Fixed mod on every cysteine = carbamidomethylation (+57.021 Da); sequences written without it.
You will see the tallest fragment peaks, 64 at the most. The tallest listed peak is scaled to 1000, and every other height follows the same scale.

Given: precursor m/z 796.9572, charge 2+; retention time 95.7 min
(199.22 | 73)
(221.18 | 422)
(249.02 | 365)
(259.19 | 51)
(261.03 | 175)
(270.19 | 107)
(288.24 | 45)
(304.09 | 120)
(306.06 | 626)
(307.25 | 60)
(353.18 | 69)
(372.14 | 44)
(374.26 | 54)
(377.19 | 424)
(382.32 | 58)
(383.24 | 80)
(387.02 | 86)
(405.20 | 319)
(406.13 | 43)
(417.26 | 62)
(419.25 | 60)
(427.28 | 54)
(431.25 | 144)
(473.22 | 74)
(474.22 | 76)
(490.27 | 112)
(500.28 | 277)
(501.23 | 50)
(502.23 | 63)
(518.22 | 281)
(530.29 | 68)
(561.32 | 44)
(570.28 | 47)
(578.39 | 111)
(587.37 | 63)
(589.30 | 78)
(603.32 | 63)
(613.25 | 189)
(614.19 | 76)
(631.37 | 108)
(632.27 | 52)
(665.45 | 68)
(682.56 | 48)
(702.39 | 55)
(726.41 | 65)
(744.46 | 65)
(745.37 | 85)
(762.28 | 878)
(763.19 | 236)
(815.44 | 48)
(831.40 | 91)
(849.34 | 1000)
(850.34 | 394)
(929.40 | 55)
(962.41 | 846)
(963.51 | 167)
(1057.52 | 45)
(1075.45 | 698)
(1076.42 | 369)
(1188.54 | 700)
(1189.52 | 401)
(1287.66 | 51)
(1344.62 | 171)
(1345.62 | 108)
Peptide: TFGVILLSPSFGINK
Chance of being right: 99%
Lower-ranked matches: none in contention
Modified residues: none
Theoretical neutral mass: 1591.8974 Da
Precursor error: +1.5 ppm
Intensity explained: 87%
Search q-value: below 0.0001
Source protein: Poly(3-hydroxyalkanoate) polymerase subunit PhaE (phaE, D6GU10)
Measured neutral mass: 1591.900 Da
Order not fixed by the main ion series: T1-F2, N14-K15
Matched peaks: 221.18 is a2, 249.02 is b2, 261.03 is y2, 306.06 is b3, 374.26 is y3, 377.19 is a4, 387.02 is b4-H2O, 405.20 is b4, 406.13 is b4 M+1, 431.25 is y4, 490.27 is a5, 500.28 is b5-H2O, 501.23 is b5-H2O M+1, 518.22 is b5, 561.32 is y5-NH3, 578.39 is y5, 603.32 is a6, 613.25 is b6-H2O, 614.19 is b6-H2O M+1, 631.37 is b6, 632.27 is b6 M+1, 665.45 is y6, 726.41 is b7-H2O, 744.46 is b7, 745.37 is y7-NH3, 762.28 is y7, 763.19 is y7 M+1, 831.40 is b8, 849.34 is y8, 850.34 is y8 M+1, 962.41 is y9, 963.51 is y9 M+1, 1057.52 is y10-H2O, 1075.45 is y10, 1076.42 is y10 M+1, 1188.54 is y11, 1189.52 is y11 M+1, 1287.66 is y12, 1344.62 is y13, 1345.62 is y13 M+1

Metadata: Source organism: Filifactor alocis. Sample conditions: material: cells; medium: fastidious anaerobe agar; time: 3 days; extract: tryptic digest (PreOmics iST). Protease: trypsin. Instrument: Orbitrap Fusion; fragmentation: HCD. Fragments were measured at unit resolution, so match them within 0.5 m/z.